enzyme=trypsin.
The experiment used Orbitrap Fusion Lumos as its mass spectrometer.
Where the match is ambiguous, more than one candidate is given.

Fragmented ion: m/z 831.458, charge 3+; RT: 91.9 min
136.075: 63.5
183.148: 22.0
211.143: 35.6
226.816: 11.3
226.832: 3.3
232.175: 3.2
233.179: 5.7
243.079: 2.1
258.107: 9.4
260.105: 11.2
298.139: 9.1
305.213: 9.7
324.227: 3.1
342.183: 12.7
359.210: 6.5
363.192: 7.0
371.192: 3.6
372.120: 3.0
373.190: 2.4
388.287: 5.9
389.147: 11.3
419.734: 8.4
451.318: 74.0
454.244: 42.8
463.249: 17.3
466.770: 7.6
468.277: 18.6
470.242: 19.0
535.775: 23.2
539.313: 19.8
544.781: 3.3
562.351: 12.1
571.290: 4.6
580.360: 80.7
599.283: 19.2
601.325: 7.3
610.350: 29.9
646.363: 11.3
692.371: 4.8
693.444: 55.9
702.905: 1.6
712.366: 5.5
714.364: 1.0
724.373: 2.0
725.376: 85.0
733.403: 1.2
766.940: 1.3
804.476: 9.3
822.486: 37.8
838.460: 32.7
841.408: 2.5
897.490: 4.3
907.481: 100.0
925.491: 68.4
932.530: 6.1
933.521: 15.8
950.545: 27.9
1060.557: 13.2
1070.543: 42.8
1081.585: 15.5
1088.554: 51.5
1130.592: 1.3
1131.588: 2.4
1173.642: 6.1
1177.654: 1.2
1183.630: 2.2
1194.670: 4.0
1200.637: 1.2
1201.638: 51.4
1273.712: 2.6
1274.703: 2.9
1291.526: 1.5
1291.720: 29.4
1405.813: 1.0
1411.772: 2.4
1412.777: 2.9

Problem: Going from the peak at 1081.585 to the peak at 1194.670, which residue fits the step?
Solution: A gap of 113.085 fits leucine or isoleucine (L/I), residue mass 113.084.

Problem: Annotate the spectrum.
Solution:
  136.075 immonium Y
  183.148 LP-CO internal
  211.143 LP internal
  258.107 QE internal
  260.105 MQ internal
  305.213 cleaved tag
  324.227 LPL internal
  342.183 PLM internal
  371.192 QEL internal
  373.190 LMQ internal
  389.147 MQE internal
  451.318 y1
  466.770 y5-H2O^2
  468.277 b1
  470.242 PLMQ internal
  539.313 b2
  562.351 y2-H2O
  580.360 y2
  599.283 PLMQE internal
  610.350 b3
  646.363 y8^2
  693.444 y3
  702.905 y9^2
  712.366 PLMQEL internal
  725.376 b4
  804.476 y4-H2O
  822.486 y4
  838.460 b5
  907.481 b6-H2O
  925.491 b6
  932.530 y5-H2O
  933.521 y5-NH3
  950.545 y5
  1060.557 a7
  1070.543 b7-H2O
  1081.585 y6
  1088.554 b7
  1173.642 a8
  1183.630 b8-H2O
  1194.670 y7
  1201.638 b8
  1273.712 y8-H2O
  1274.703 y8-NH3
  1291.720 y8
  1411.772 b10
  1412.777 b10+i

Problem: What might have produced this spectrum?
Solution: [+304.2071]-YAADLSYLPLMQELEK[+304.2071]
Estimated confidence: 0.99
Not ruled out: none

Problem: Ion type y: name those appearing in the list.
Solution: y1, y2, y3, y4, y5, y6, y7, y8 and y9.

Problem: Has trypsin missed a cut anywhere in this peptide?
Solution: Missed cleavages: none.

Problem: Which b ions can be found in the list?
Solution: b1, b2, b3, b4, b5, b6, b7, b8 and b10.

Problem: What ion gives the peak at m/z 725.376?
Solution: m/z 725.376, ion b4, the first 4 residues (YAAD), charge 1+.